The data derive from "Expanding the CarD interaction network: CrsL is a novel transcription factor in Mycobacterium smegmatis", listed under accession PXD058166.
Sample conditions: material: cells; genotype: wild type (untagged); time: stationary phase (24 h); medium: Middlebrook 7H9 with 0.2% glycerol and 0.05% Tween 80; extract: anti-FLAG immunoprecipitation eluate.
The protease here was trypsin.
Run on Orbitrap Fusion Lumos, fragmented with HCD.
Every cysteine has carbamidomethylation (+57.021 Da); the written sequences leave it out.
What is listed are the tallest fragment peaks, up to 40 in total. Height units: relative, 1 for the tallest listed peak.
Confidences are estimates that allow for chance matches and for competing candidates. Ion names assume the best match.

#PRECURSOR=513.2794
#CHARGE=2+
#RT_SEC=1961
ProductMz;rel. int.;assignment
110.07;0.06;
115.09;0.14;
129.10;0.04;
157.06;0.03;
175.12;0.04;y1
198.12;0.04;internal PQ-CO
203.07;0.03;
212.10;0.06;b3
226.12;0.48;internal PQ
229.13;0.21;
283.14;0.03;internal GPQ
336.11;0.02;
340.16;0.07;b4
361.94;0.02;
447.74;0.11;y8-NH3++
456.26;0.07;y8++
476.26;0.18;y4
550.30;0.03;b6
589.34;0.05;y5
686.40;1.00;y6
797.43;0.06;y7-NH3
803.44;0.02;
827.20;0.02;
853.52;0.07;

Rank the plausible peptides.
#1 GGPQPLPFGR, firm

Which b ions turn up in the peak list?
b3, b4 and b6.

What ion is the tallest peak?
m/z 686.40 is labelled y6, which refers to the last 6 residues (PLPFGR), charge 1+.

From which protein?
Signal peptide peptidase SppA, 67K type (sppA, A0QSH0), residues 317 to 326.

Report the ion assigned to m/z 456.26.
m/z 456.26 corresponds to y8++, i.e. the last 8 residues (PQPLPFGR), charge 2+.